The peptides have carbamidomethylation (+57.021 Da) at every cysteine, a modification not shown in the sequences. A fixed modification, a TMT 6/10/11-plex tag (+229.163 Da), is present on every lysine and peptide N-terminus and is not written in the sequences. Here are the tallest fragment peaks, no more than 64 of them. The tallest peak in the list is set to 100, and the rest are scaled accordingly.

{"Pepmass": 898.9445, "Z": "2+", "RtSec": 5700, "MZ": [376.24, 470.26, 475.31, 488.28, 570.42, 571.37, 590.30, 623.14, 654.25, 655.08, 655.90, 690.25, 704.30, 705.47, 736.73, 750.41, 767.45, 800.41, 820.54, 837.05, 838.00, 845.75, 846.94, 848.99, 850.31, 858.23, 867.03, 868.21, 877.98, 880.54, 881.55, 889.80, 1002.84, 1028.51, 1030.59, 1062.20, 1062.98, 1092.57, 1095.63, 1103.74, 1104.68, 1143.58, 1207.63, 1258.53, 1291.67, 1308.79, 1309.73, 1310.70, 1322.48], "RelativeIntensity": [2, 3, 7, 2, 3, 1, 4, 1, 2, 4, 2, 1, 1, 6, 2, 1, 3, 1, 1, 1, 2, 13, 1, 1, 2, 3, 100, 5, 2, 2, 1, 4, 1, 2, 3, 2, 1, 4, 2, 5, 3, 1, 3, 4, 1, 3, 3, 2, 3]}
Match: M(ox)ETCPLDDDVK (confidence 0.90)
Modifications: oxidation on M1
Formula: C69[13C]8H127N15[15N]2O27S2
Precursor mass error: +0.4 ppm
Backbone bonds with an ion: 5 of 10
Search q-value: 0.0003
Protein's organism: Homo sapiens
Fragment annotation: 376.24 y1+, 475.31 y2+, 590.30 y3+, 705.47 y4+, 767.45 b4+, 1030.59 y7+, 1092.57 b7+, 1207.63 b8+, 1322.48 b9+

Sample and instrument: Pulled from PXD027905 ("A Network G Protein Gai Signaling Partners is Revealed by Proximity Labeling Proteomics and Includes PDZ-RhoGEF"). Origin (species): Homo sapiens. Digestion: trypsin. Fragmentation by CID; spectra measured on Orbitrap Fusion. Low-resolution MS/MS; allow 0.5 m/z on fragment masses.